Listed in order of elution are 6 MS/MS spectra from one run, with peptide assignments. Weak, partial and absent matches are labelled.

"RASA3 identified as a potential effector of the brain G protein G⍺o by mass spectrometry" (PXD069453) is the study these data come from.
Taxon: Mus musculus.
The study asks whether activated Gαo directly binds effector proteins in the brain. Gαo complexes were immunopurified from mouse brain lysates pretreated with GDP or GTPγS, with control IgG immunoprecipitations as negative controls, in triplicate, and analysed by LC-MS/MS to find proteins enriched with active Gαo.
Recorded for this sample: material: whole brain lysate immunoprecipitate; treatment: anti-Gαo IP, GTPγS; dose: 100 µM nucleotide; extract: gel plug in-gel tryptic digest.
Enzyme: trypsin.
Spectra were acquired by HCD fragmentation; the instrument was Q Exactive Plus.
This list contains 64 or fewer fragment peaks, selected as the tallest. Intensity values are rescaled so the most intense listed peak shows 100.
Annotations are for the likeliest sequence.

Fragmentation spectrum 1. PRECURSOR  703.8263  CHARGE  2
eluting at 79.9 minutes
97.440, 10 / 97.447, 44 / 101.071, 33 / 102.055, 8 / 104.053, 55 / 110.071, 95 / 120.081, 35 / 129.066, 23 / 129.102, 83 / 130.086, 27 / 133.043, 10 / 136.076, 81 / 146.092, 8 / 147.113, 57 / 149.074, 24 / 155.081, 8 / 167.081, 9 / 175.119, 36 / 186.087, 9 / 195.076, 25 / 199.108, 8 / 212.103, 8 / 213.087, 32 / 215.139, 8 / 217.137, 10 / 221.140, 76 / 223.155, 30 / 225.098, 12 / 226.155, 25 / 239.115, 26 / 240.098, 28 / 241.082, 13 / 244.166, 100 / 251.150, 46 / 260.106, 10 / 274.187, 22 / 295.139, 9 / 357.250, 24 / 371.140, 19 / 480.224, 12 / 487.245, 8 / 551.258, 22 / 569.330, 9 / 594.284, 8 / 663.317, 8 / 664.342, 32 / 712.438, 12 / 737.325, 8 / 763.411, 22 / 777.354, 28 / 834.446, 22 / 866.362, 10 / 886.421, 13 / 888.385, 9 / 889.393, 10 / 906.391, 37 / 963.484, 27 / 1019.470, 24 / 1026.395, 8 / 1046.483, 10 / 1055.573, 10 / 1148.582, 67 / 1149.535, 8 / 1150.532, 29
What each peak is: 175.119 (y1 +R), 274.187 (y2 +V), 663.317 (y5 +Q[Deamidated]ME), 777.354 (y6 +N), 906.391 (y7 +E), 1019.470 (y8 +L), 1150.532 (y9 +M), 888.385 (y7-H2O), 239.115 (b2-H2O), 240.098 (b2-NH3), 371.140 (b3-NH3), 101.071 (a1), 102.055 (imm(E)), 104.053 (imm(M)), 889.393 (y7-H2O 13C)
Leading candidate: QQMLENQ[Deamidated]MEVR [0.75]; QQMLEN[Deamidated]QMEVR [0.20]
The doubt is over which residue is modified.
Protein's organism: Mus musculus

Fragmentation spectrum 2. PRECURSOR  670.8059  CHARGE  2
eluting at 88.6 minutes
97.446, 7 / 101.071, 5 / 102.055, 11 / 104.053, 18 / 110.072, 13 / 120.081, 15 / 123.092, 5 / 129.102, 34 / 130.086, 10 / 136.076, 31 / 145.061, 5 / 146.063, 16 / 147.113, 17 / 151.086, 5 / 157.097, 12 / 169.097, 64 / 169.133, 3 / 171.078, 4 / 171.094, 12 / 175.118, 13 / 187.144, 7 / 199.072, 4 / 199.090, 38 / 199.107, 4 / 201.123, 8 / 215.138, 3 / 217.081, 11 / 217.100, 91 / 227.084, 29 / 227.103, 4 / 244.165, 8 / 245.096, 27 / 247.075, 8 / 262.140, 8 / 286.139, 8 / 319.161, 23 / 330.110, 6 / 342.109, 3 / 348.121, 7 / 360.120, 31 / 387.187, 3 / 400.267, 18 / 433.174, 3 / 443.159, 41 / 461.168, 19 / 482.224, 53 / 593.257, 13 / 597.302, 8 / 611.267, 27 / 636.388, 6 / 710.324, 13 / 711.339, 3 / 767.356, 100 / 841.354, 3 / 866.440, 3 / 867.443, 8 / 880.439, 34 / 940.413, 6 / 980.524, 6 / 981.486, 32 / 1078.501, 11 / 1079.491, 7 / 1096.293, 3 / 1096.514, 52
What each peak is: 147.113 (y1 +K), 262.140 (y2 +D), 319.161 (y3 +G), 482.224 (y4 +Y), 611.267 (y5 +E), 767.356 (y7 +GV), 880.439 (y8 +L), 981.486 (y9 +T), 1096.514 (y10 +D), 245.096 (b2 +[Acetyl]-AM), 360.120 (b3 +D), 461.168 (b4 +T), 129.102 (y1-H2O), 130.086 (y1-NH3), 593.257 (y5-H2O), 1078.501 (y10-H2O), 227.084 (b2-H2O), 342.109 (b3-H2O), 443.159 (b4-H2O), 217.100 (a2), 433.174 (a4), 157.097 (internal-GV), 187.144 (internal-TL-CO), 199.072 (internal-DT-H2O), 215.138 (internal-TL), 217.081 (internal-DT), 247.075 (internal-MD), 286.139 (internal-GVE), 330.110 (internal-MDT-H2O), 348.121 (internal-MDT), 387.187 (internal-DTLG), 102.055 (imm(E)), 104.053 (imm(M)), 136.076 (imm(Y))
Leading candidate: [Acetyl]-AMDTLGVEYGDK [0.70]; other [0.30]

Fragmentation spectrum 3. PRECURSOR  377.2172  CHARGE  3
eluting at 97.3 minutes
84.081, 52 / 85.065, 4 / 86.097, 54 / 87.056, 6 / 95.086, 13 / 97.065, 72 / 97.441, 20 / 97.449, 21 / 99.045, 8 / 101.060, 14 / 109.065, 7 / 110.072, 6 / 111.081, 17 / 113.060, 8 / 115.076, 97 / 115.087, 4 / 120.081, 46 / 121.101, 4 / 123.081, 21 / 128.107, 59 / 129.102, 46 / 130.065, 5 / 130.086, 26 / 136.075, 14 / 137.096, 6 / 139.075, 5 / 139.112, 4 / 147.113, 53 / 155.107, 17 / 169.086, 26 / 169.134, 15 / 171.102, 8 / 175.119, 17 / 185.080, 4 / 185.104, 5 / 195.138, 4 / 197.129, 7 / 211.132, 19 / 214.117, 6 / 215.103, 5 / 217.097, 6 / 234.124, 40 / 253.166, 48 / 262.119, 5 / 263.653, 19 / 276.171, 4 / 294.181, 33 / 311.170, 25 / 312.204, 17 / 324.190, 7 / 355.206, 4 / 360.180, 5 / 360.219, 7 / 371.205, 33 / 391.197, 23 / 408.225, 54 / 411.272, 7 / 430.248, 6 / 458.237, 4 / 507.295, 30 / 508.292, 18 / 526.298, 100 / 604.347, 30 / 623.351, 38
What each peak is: 147.113 (y1 +K), 294.181 (y2 +F), 408.225 (y3 +N), 507.295 (y4 +V), 604.347 (y5 +P), 312.204 (b2 +[Acetyl]-LR), 411.272 (b3 +V), 526.298 (b4 +D), 263.653 (b4^2+), 623.351 (b5 +P), 129.102 (y1-H2O), 130.086 (y1-NH3), 276.171 (y2-H2O), 391.197 (y3-NH3), 508.292 (b4-H2O), 128.107 (a1), 169.134 (internal-PV-CO), 197.129 (internal-PV), 214.117 (internal-VN), 215.103 (internal-VD), 234.124 (internal-NF-CO), 262.119 (internal-NF), 311.170 (internal-PVN), 371.205 (internal-RVD), 458.237 (internal-PVNF), 84.081 (imm(K-NH3)), 86.097 (imm(L/I)), 87.056 (imm(N)), 120.081 (imm(F))
Leading candidate: [Acetyl]-LRVDPVNFK [0.80]; other [0.20]

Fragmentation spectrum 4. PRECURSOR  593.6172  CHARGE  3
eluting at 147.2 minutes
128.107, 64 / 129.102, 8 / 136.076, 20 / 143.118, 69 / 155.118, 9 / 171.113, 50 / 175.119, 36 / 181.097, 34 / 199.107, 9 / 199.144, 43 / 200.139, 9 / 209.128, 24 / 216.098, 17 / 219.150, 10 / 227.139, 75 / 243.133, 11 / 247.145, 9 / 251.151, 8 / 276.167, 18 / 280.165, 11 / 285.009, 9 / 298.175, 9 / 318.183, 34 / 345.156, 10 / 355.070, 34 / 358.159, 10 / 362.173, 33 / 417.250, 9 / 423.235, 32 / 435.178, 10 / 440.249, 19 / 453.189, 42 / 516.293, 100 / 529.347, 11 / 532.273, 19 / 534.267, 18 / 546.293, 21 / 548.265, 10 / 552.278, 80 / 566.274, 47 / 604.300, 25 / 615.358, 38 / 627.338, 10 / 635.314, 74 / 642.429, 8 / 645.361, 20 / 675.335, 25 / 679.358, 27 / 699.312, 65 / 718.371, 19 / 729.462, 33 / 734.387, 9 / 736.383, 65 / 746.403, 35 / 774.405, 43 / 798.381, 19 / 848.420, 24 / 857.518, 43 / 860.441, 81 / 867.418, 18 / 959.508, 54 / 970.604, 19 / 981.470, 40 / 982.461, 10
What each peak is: 175.119 (y1 +R), 276.167 (y2 +T), 423.235 (y3 +F), 552.278 (y4 +E), 699.312 (y5 +M[Oxidation]), 798.381 (y6 +V), 453.189 (b3 +[Acetyl]-LC[Carbamidomethyl]H), 566.274 (b4 +L), 679.358 (b5 +L), 736.383 (b6 +G), 867.418 (b7 +M), 981.470 (b8 +N), 534.267 (y4-H2O), 635.314 (y5-CH4SO), 734.387 (y6-CH4SO), 848.420 (y7-CH4SO), 435.178 (b3-H2O), 548.265 (b4-H2O), 718.371 (b6-H2O), 128.107 (a1), 345.156 (internal-MNV)
Leading candidate: [Acetyl]-LC[Carbamidomethyl]HLLGMNVM[Oxidation]EFTR [0.85]; other [0.15]
Protein's organism: Mus musculus

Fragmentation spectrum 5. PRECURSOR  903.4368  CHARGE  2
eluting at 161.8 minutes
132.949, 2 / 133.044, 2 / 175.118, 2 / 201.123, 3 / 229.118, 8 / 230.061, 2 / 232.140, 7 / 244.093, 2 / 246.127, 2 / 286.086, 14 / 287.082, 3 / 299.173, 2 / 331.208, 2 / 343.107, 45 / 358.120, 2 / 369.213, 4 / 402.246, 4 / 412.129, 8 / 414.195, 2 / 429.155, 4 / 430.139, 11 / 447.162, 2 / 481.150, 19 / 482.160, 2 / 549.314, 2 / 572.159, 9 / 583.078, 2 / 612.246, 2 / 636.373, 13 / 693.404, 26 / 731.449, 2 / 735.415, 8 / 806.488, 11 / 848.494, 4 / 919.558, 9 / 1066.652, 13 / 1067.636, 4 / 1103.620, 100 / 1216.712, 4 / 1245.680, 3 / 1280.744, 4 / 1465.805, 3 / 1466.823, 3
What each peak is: 175.118 (y1 +R), 232.140 (y2 +G), 331.208 (y3 +V), 402.246 (y4 +A), 549.314 (y5 +F), 735.415 (y7 +VS), 848.494 (y8 +I), 1103.620 (y11 +PSA), 1216.712 (y12 +I), 286.086 (b3 +C[Pyro-carbamidomethyl]AA), 343.107 (b4 +G), 430.139 (b5 +S), 412.129 (b5-H2O), 572.159 (b6-H2O), 369.213 (internal-IPSA), 133.044 (imm(C(cam)))
Leading candidate: C[Pyro-carbamidomethyl]AAGSC[Carbamidomethyl]IPSAIVSFAVGR [0.70]; other [0.30]

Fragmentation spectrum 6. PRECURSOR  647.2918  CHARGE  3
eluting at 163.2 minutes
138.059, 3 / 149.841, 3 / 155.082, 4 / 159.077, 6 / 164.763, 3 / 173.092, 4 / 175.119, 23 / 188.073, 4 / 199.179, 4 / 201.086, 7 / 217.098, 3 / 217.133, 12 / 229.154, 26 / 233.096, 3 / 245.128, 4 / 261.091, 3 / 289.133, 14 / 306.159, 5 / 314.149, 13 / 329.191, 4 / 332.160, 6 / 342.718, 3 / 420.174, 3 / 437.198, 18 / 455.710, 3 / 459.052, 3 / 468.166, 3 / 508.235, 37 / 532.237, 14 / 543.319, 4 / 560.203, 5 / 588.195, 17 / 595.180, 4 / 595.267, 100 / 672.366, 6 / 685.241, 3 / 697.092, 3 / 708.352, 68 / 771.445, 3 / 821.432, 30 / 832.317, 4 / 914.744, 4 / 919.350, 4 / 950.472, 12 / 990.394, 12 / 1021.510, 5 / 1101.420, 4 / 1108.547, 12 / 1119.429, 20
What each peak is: 175.119 (y1 +R), 306.159 (y2 +M), 437.198 (y3 +M), 508.235 (y4 +A), 595.267 (y5 +S), 708.352 (y6 +L), 821.432 (y7 +L), 950.472 (y8 +E), 1021.510 (y9 +A), 1108.547 (y10 +S), 261.091 (b2 +ME), 588.195 (b5 +DT[Dehydrated]E), 685.241 (b6 +P), 832.317 (b7 +F), 919.350 (b8 +S), 990.394 (b9 +A), 1119.429 (b10 +E), 289.133 (y2-NH3), 420.174 (y3-NH3), 1101.420 (b10-H2O), 233.096 (a2), 560.203 (a5), 159.077 (internal-SA), 173.092 (internal-AE-CO), 201.086 (internal-AE), 217.133 (internal-PF-CO), 245.128 (internal-PF), 314.149 (internal-PFS-H2O), 332.160 (internal-PFS), 532.237 (internal-PFSAE)
Leading candidate: MEDT[Dehydrated]EPFSAELLSAMMR [0.40]; MEDTE[Dehydrated]PFSAELLSAMMR [0.25]; MED[Dehydrated]TEPFSAELLSAMMR [0.25]; other [0.10]
The doubt is over which residue is modified.
Protein's organism: Mus musculus